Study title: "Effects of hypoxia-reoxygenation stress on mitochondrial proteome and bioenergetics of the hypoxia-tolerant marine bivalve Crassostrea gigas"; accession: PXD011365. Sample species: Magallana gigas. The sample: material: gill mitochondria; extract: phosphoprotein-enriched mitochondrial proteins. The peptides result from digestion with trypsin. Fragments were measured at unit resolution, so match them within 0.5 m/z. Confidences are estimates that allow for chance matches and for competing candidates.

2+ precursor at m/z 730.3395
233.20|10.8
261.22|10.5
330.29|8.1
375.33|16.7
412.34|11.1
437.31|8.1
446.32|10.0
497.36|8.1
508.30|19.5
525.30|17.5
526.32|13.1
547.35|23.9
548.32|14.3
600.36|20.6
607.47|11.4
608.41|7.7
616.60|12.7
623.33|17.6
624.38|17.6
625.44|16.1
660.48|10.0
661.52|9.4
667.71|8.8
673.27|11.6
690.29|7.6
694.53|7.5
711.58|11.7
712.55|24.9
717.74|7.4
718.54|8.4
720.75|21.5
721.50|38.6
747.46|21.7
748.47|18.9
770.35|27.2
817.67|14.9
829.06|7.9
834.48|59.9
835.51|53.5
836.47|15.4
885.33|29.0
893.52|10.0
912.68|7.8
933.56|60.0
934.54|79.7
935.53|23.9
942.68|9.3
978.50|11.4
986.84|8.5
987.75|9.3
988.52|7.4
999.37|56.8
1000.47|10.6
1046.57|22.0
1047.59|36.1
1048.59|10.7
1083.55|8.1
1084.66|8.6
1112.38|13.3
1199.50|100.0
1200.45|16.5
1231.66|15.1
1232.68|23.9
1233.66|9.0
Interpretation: FISLNDFDAMMR
Certainty: high
Modified residues: none | Elemental formula: C64H98N16O19S2 | Calculated mass: 1458.6636 Da | Precursor mass error: +0.6 ppm | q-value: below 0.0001 | Observed mass: 1458.664 Da | Residues whose order the peaks leave open: F1-I2, M10-R12
Matched peaks:
233.20 → a2
261.22 → b2
437.31 → y3
508.30 → y4
547.35 → a5
600.36 → y10^2+
623.33 → y5
673.27 → b6-NH3
690.29 → b6
721.50 → precursor-H2O^2+
770.35 → y6
885.33 → y7
999.37 → y8
1000.47 → y8 13C
1112.38 → y9
1199.50 → y10
1200.45 → y10 13C